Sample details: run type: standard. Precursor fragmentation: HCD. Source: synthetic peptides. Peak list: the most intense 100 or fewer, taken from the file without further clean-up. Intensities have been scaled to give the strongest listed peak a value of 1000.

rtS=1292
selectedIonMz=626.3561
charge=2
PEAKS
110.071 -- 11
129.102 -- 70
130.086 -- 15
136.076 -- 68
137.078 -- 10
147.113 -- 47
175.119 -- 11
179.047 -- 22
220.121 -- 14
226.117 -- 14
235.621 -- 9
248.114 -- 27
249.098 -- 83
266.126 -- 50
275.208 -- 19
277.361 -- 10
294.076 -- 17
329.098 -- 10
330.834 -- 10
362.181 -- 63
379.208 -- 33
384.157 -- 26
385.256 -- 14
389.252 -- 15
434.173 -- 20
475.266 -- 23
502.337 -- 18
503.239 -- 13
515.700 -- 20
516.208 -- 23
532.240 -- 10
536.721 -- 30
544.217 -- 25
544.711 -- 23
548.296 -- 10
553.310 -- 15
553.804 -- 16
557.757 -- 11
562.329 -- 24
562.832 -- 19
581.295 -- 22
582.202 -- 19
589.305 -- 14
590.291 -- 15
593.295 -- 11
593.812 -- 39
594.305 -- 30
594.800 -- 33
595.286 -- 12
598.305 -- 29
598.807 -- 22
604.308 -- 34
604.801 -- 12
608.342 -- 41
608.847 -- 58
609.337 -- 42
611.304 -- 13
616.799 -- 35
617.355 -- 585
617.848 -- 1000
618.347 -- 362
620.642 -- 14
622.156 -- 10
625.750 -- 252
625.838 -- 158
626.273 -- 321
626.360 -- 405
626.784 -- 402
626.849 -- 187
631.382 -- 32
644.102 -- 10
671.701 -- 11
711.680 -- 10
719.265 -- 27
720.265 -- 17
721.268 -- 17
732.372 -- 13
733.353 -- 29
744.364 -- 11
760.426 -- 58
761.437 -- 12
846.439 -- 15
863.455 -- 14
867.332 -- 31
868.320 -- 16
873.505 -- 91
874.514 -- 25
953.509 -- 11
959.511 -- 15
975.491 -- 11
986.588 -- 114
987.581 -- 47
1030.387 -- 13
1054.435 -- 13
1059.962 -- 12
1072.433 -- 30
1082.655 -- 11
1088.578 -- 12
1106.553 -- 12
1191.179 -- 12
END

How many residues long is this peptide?
10 residues in total.

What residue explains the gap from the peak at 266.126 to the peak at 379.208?
Spacing 113.082 -> leucine or isoleucine (L/I), residue mass 113.084.

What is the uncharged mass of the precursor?
1250.698 Da, obtained as 2 × (m/z − 1.00728).

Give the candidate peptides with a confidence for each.
QHLLEEINKK
Certainty: 99%

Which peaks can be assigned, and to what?
110.071 (imm(H)); 129.102 (y1-H2O); 130.086 (y1-NH3); 147.113 (y1); 248.114 (b2-H2O); 249.098 (b2-NH3); 266.126 (b2); 275.208 (y2); 362.181 (b3-NH3); 379.208 (b3); 389.252 (y3); 475.266 (b4-NH3); 502.337 (y4); 553.310 (b9++); 553.804 (y9-NH3++); 562.329 (y9++); 562.832 (y9++ 13C); 604.308 (b5-NH3); 617.355 (parent-H2O++); 617.848 (parent-NH3++); 618.347 (parent-NH3++ 13C); 626.360 (parent++); 631.382 (y5); 732.372 (b6-H2O); 733.353 (b6-NH3); 760.426 (y6); 846.439 (b7-NH3); 863.455 (b7); 873.505 (y7); 874.514 (y7 13C); 959.511 (b8-H2O); 986.588 (y8); 1088.578 (b9-NH3)

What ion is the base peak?
It is parent-NH3++ at m/z 617.848: the whole peptide after loss of ammonia.

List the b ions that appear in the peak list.
b2, b3, b7 and b9.

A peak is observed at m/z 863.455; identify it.
The m/z 863.455 peak is b7, meaning the first 7 residues (QHLLEEI), charge 1+.

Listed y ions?
y1, y2, y3, y4, y5, y6, y7, y8 and y9.